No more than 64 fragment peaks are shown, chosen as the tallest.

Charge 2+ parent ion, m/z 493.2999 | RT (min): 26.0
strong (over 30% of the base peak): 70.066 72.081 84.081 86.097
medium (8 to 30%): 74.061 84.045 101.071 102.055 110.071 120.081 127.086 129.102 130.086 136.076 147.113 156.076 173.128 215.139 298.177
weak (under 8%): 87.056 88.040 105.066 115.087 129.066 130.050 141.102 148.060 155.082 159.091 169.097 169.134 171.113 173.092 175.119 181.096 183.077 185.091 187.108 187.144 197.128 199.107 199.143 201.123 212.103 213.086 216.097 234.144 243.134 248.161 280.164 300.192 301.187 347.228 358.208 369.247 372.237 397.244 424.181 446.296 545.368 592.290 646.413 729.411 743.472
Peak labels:
- 147.113: y1 +K
- 234.144: y2 +S
- 347.228: y3 +L
- 446.296: y4 +V
- 545.368: y5 +V
- 646.413: y6 +T
- 743.472: y7 +P
- 372.237: y7++
- 243.134: b2 +LE
- 129.102: y1-H2O
- 130.086: y1-NH3
- 215.139: a2
- 171.113: internal PT-CO
- 173.128: internal TV-CO
- 181.096: internal PT-H2O
- 199.107: internal PT
- 199.143: internal VV
- 201.123: internal TV
- 280.164: internal PTV-H2O
- 298.177: internal PTV
- 300.192: internal TVV
- 397.244: internal PTVV
- 70.066: immonium P
- 72.081: immonium V
- 74.061: immonium T
- 84.045: immonium E-H2O
- 84.081: immonium K-NH3
- 86.097: immonium L/I
- 102.055: immonium E
Assignment: LEPTVVLSK
Certainty: very strong
Next best: n/a
Mods: none; Calculated mass: 984.5855 Da; Explained intensity: 71%; Bond coverage: 7 of 8; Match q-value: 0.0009; Observed mass: 984.585 Da; Residues the ladder does not order: L1-E2

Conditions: Digested with trypsin. Fragmentation = HCD.